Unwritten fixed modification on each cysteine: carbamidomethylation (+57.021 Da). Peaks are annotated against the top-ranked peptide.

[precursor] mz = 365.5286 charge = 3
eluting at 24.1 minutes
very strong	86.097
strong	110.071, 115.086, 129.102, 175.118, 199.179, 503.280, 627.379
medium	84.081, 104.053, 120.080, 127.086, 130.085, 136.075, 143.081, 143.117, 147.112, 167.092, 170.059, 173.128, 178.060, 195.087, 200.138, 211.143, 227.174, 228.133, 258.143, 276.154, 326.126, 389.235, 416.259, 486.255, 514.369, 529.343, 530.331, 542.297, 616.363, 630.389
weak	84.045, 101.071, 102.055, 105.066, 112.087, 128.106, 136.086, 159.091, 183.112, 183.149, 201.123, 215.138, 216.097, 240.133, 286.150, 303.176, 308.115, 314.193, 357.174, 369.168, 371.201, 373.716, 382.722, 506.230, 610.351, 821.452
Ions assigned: y(1) at 175.12, y(4) at 530.33, y(5) at 627.38, y(5)^2 at 314.19, y(6)^2 at 382.72, y(7) at 821.45, b(2) at 143.08, y(2)-H2O at 286.15, y(5)-NH3 at 610.35, y(6)-H2O^2 at 373.72, a(2) at 115.09, int(GH-CO) at 167.09, int(PL-CO) at 183.15, int(GH) at 195.09, int(LL-CO) at 199.18, int(PL) at 211.14, int(LL) at 227.17, int(MGH) at 326.13, Imm-E-H2O at 84.05, Imm-L/I at 86.10, Imm-E at 102.06, Imm-M at 104.05, Imm-H at 110.07, Imm-R-NH3 at 112.09
Proposed peptide: AAMGHPLLER
Est. probability: 0.99
Modified residues: none
Formula: C47H79N15O13S
Error: -5.7 ppm
Explained intensity: 61%
From protein: Glycine--tRNA ligase alpha subunit (glyQ, A0A0K2GF60)
Protein's organism: Nitrospira moscoviensis
Measured neutral mass: 1093.564 Da

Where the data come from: organism=Nitrospira moscoviensis. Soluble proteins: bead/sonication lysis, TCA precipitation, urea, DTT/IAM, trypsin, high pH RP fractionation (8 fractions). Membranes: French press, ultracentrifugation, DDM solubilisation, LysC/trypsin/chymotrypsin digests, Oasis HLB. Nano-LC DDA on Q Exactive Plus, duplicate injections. Recorded for this sample: run type: fraction series; strain: M-1; genome: NZ_CP011801.1; material: cells; medium: NOB mineral salts medium with nitrite; setting: membrane bioreactor, steady state; extract: soluble protein fraction, high pH reversed-phase fractionated; fraction: high pH fraction 4. The enzyme used for digestion was trypsin.